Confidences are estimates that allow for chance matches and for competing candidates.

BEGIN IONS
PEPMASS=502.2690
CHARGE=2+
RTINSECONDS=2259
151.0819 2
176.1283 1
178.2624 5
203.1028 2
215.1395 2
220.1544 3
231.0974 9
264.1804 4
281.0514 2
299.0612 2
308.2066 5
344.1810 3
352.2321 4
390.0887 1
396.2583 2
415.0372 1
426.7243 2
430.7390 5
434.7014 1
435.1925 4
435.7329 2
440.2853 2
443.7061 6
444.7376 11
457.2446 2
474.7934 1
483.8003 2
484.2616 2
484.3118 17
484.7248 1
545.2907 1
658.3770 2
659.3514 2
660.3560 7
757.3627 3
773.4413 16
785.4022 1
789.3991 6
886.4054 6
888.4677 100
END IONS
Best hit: TEISTKEVP
Chance of being right: 0.99
Modified residues: none
Theoretical neutral mass: 1002.5233 Da
Error: +0.1 ppm
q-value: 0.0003
Measured neutral mass: 1002.523 Da
Order not fixed by the main ion series: T1-E2, S4-K6
Fragment ions:
203.10,a2
215.14,y2
231.10,b2
344.18,b3
435.73,b8-H2O^2
444.74,b8^2
660.36,b6
773.44,y7
789.40,b7
888.47,b8

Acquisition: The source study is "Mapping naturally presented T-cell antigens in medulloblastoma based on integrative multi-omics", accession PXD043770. Species: Homo sapiens. Sample conditions: material: brain tumor tissue; clinical group: medulloblastoma; extract: HLA class I immunoprecipitation (W6/32). A protease was not used on the sample before the peptides were measured. The peptide ions were fragmented by CID; the mass spectrometer was Orbitrap Fusion Lumos.